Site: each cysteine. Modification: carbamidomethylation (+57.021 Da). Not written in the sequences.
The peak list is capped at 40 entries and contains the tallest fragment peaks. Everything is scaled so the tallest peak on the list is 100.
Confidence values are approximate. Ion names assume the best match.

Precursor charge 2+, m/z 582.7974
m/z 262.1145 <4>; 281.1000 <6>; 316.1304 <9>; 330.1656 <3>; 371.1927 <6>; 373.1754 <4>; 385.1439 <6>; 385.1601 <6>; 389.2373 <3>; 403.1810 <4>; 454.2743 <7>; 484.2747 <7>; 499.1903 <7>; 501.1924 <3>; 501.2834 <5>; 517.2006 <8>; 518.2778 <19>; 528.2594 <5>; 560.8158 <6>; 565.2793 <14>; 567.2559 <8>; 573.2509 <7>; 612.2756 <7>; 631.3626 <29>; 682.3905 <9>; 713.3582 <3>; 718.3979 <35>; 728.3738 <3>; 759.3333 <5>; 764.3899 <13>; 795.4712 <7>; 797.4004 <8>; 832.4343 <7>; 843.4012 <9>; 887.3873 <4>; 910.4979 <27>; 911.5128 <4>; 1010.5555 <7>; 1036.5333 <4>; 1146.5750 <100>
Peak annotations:
y3+: 389.2373
y4+: 518.2778
y5+: 631.3626
y6+: 718.3979
y7+: 832.4343
y9+: 1036.5333
b3-NH3+: 316.1304
b5-NH3+: 517.2006
b7-NH3+: 759.3333
b8-H2O+: 887.3873
internal-SIE: 330.1656
Call: QGFNSIEELK
Assignment confidence: very high, 99%
Chemical formula: C51H81N13O18
Precursor mass error: -1.7 ppm
Bonds covered: 6 of 9
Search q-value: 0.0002
Protein match: Protein ATP11, mitochondrial (ATP11, P32453)
Location: 54-63

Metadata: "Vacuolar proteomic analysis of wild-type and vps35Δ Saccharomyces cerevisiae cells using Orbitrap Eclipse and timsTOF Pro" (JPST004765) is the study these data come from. The sample comes from Saccharomyces cerevisiae. Sample details: strain: BY4741; material: isolated vacuoles; genotype: wild type; time: stationary phase. The protein sample was treated with trypsin for digestion.